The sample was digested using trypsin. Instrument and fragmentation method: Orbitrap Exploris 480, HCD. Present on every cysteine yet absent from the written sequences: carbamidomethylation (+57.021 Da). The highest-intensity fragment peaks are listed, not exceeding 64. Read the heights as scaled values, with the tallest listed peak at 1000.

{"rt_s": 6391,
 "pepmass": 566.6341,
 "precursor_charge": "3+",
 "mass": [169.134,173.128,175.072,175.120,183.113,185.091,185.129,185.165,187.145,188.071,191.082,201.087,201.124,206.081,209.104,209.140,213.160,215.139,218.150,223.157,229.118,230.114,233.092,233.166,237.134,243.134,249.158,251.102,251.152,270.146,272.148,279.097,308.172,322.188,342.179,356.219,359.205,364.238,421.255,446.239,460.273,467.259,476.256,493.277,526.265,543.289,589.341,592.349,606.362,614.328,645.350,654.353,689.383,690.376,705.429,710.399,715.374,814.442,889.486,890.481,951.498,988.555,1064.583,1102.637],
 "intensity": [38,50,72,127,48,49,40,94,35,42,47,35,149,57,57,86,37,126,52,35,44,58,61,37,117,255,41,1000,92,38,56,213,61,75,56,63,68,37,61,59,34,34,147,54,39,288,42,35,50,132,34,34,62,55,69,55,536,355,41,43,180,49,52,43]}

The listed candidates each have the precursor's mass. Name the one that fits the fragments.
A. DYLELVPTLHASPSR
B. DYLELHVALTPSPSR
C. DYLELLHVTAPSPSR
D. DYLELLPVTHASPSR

Answer: C

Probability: 99%
Marked peaks: {"173.128": "internal-VT-CO", "175.120": "y1", "183.113": "internal-VT-H2O", "185.091": "internal-PS", "201.124": "internal-VT", "209.140": "internal-HV-CO", "215.139": "internal-LE-CO", "223.157": "internal-LH-CO", "237.134": "internal-HV", "243.134": "internal-LE", "251.102": "a2", "251.152": "internal-LH", "270.146": "internal-TAP", "272.148": "y5^2", "279.097": "b2", "342.179": "y3-NH3", "356.219": "internal-LEL", "359.205": "y3", "364.238": "internal-LLH", "446.239": "y4", "476.256": "y9^2", "493.277": "internal-ELLH", "526.265": "y5-NH3", "543.289": "y5", "589.341": "y11^2", "614.328": "y6", "645.350": "y12-NH3^2", "710.399": "y13^2", "715.374": "y7", "814.442": "y8", "951.498": "y9", "1064.583": "y10"}